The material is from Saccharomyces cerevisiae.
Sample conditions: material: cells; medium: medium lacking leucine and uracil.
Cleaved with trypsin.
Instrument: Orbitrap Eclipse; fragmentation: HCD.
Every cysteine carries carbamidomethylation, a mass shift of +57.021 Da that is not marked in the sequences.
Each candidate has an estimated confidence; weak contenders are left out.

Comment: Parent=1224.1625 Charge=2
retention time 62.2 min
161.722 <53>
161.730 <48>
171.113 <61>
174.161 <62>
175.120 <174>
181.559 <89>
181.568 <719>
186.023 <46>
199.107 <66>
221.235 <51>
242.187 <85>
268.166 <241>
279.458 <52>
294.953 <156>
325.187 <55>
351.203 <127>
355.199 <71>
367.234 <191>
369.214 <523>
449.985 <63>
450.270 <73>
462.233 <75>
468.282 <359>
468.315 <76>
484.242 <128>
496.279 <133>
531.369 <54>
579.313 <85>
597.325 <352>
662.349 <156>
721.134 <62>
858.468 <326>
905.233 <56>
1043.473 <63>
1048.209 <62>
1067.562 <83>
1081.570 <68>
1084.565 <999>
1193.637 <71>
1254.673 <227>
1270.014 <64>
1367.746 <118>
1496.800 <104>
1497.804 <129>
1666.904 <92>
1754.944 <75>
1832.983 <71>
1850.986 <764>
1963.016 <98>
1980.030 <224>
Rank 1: TPK[Acetyl]VEPSK[Acetyl]ELK[Acetyl]PEPVSIATDR
Estimated probability: 0.90
Modified residues: acetylation on K3, acetylation on K8 and acetylation on K11 | Chemical formula: C108H179N27O37 | Calculated mass: 2446.2955 Da | Intensity explained: 74% | Backbone bonds with an ion: 13 of 20 | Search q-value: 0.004 | Protein: Coronin-like protein (CRN1, Q06440) | Species: Saccharomyces cerevisiae | Precursor neutral mass: 2446.310 Da | Residues whose order the peaks leave open: T1-P2, P6-S7, P12-E13, P14-V15, S16-I17, A18-D20
Labelled peaks:
m/z 175.120: y1
m/z 462.233: y4
m/z 662.349: y6
m/z 858.468: y8
m/z 1084.565: y10
m/z 1254.673: y11
m/z 1367.746: y12
m/z 1496.800: y13
m/z 1666.904: y14
m/z 1850.986: y16
m/z 1980.030: y17
m/z 199.107: b2
m/z 369.214: b3
m/z 468.282: b4
m/z 597.325: b5
m/z 1193.637: b10
m/z 1832.983: y16-H2O
m/z 1963.016: y17-NH3
m/z 351.203: b3-H2O
m/z 450.270: b4-H2O
m/z 579.313: b5-H2O
m/z 171.113: a2
m/z 268.166: int PK[Acetyl]
m/z 355.199: int PSK[Acetyl]
m/z 367.234: int PK[Acetyl]V
m/z 484.242: int EPSK[Acetyl]
m/z 496.279: int PK[Acetyl]VE
m/z 1497.804: y13 M+1